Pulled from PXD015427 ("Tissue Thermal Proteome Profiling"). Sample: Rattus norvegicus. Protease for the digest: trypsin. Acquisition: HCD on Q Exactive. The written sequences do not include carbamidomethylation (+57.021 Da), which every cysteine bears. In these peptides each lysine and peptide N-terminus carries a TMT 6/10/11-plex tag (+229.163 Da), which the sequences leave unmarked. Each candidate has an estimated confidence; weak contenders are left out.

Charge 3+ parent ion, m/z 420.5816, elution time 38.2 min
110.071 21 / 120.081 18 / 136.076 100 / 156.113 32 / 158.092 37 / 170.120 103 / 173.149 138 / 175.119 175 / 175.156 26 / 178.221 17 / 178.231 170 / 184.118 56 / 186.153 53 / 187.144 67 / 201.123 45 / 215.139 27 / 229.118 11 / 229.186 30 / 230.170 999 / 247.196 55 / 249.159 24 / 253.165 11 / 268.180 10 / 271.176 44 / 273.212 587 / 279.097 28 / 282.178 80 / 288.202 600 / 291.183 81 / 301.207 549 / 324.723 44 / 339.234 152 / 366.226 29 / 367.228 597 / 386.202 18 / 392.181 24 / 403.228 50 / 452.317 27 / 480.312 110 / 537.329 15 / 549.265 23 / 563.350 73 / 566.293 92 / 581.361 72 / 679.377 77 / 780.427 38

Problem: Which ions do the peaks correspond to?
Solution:
175.119 → y1+
288.202 → y2+
403.228 → y3+
566.293 → y4+
679.377 → y5+
780.427 → y6+
367.228 → b1+
184.118 → b1++
480.312 → b2+
581.361 → b3+
291.183 → b3++
158.092 → y1-NH3+
271.176 → y2-NH3+
386.202 → y3-NH3+
549.265 → y4-NH3+
563.350 → b3-H2O+
282.178 → b3-H2O++
339.234 → a1+
452.317 → a2+
187.144 → int(IT-CO)
201.123 → int(DI-CO)
215.139 → int(IT)
229.118 → int(DI)
279.097 → int(YD)
392.181 → int(LYD)
110.071 → imm. H
136.076 → imm. Y
230.170 → tag ion

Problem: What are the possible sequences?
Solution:
#1 HITLYDIR [99%]